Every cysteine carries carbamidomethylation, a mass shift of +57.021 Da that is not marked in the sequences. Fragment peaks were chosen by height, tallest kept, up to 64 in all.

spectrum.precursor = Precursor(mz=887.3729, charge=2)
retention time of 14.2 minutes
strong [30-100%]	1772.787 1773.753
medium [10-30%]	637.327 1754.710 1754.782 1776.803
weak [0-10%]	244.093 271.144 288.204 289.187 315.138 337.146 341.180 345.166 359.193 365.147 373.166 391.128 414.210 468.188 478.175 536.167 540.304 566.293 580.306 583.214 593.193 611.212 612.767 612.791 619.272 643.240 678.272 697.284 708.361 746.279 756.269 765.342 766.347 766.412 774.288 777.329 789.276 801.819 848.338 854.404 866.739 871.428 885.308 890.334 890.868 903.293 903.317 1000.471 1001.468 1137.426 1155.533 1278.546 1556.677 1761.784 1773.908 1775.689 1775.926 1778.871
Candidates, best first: {"GYGSMDYEYAGYQAAK": "99%"}
Modifications: none; Molecular formula: C79H108N18O27S; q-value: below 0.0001; Protein match: Elongation factor 4 (lepA, B2UQX7); Location: 467-482; Protein's organism: Akkermansia muciniphila; Order not fixed by the main ion series: G1-Y2, G3-S4, Y12-Q13, A14-K16
Peak labels: {"637.327": "y6", "708.361": "y7", "611.212": "b6", "871.428": "y8", "854.404": "y8-NH3", "1000.471": "y9", "756.269": "b7-H2O", "289.187": "y3", "777.329": "y14++", "593.193": "b6-H2O", "365.147": "b4", "885.308": "b8-H2O", "478.175": "b5-H2O", "580.306": "y5", "903.317": "b8", "583.214": "a6", "1278.546": "y11", "1137.426": "b10"}

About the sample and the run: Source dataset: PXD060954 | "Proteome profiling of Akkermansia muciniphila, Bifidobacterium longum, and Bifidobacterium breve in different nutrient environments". The sample comes from Akkermansia muciniphila ATCC BAA-835. The enzyme used for digestion was trypsin. Acquisition instrument: timsTOF Pro.